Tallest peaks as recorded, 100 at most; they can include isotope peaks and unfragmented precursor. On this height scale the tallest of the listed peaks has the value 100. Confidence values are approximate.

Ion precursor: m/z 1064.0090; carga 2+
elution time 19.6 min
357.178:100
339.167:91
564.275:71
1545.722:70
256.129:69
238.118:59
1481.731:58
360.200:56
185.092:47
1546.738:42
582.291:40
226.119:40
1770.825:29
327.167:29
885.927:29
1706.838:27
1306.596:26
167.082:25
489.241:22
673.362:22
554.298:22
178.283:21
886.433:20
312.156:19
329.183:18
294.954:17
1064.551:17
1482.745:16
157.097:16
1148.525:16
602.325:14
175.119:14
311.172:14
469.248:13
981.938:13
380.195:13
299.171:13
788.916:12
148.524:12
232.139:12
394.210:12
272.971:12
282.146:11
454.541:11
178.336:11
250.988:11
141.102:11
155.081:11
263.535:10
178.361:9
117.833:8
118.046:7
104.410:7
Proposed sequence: PSATPGAPAASAAM[+15.9949]QEALEGAGR (firm, 99%)
Molecular formula: C87H143N27O33S | Cleavages seen: 12 of 22 | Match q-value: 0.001 | Source protein: Nuclear pore complex protein Nup155 (nup155.L, Q7ZWL0) | Taxon: Xenopus laevis | Residues the ladder does not order: P1-S2, P5-A7, P8-A10, S11-A12, A13-E16, G20-A21
Matched peaks: 175.119 y1, 232.139 y2, 360.200 y4, 489.241 y5, 602.325 y6, 673.362 y7, 1148.525 y11, 1306.596 y13, 1545.722 y16, 1770.825 y19, 885.927 y19^2, 185.092 b2, 256.129 b3, 357.178 b4, 582.291 b7, 1481.731 y16-CH4SO, 1706.838 y19-CH4SO, 167.082 b2-H2O, 238.118 b3-H2O, 339.167 b4-H2O, 564.275 b7-H2O, 157.097 a2, 329.183 a4, 155.081 internal PG, 226.119 internal PGA, 311.172 internal APAA, 327.167 internal ATPG, 394.210 internal PGAPA, 886.433 y19^2+i, 1482.745 y16-CH4SO+i, 1546.738 y16+i

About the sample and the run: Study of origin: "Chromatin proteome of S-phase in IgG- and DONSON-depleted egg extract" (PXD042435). Taxonomy: Xenopus laevis. Recorded for this sample: material: egg extract replicating chromatin; fraction: band 05. Protein digestion was performed with trypsin. The peptides were measured on Orbitrap Fusion Lumos.